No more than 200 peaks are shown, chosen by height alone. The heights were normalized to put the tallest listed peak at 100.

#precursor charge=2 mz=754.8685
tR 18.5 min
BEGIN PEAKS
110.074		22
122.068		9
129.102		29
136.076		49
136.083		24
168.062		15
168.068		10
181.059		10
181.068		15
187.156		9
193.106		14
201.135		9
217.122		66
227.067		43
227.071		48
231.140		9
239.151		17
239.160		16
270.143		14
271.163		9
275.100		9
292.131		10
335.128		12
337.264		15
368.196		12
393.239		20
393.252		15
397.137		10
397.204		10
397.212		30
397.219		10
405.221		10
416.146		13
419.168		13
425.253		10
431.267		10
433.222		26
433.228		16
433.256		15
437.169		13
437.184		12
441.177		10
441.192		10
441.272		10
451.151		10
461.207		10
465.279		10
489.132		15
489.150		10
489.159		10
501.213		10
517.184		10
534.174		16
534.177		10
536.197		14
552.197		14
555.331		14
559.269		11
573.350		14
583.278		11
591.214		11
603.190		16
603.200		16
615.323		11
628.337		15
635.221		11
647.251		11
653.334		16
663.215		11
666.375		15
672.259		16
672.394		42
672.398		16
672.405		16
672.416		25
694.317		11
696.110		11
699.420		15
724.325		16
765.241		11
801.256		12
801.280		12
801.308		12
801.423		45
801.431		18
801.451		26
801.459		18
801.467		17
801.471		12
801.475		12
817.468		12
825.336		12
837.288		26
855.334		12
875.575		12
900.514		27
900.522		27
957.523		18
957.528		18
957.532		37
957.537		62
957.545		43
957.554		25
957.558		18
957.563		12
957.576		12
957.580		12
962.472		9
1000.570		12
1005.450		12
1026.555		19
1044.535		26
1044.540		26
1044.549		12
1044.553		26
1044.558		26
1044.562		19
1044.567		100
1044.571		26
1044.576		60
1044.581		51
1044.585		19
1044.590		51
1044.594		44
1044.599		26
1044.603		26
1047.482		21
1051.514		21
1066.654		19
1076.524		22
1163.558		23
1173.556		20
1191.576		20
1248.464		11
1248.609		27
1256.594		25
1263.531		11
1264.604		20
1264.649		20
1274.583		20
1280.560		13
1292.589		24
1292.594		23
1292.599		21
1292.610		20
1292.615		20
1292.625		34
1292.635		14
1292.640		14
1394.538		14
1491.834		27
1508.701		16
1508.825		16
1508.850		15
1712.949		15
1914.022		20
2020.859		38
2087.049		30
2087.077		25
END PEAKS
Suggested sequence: EDGYSGVEVRVTPT (99%)
PTMs: none; Chemical formula: C64H101N17O25; Precursor error: +4.6 ppm; Matched intensity: 20%; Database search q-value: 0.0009; Protein's organism: Homo sapiens; Precursor neutral mass: 1507.722 Da; Stretches of unproven order: E1-D2, G3-Y4, R10-V11, P13-T14
Interpreted peaks: 136.076 -> Imm-Y | 217.122 -> y2 | 227.067 -> b2-H2O | 534.174 -> b5-H2O | 552.197 -> b5 | 555.331 -> y5-H2O | 573.350 -> y5 | 591.214 -> b6-H2O | 672.405 -> y6 | 801.451 -> y7 | 900.514 -> y8 | 957.537 -> y9 | 1026.555 -> y10-H2O | 1044.567 -> y10 | 1163.558 -> a11 | 1173.556 -> b11-H2O | 1191.576 -> b11 | 1264.604 -> a12 | 1264.649 -> y12 | 1274.583 -> b12-H2O | 1292.610 -> b12

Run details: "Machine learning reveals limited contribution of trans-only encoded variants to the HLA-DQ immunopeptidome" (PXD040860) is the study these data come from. Taxonomy: Homo sapiens. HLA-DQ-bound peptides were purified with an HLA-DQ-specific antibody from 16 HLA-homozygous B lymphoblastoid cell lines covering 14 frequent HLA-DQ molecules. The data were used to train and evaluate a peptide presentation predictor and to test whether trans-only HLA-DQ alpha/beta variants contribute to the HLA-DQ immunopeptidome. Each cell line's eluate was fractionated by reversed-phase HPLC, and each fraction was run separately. The sample: run type: fraction series; strain: IHW09100; material: HLA-homozygous B lymphoblastoid cells; medium: RPMI with 15% fetal bovine serum and sodium pyruvate; extract: HLA-DQ-bound peptides (SPVL3 antibody affinity eluate); fraction: RP-HPLC fraction 19. Take into account that no protease digestion was applied to these peptides. Tandem mass spectra were obtained on TripleTOF 5600.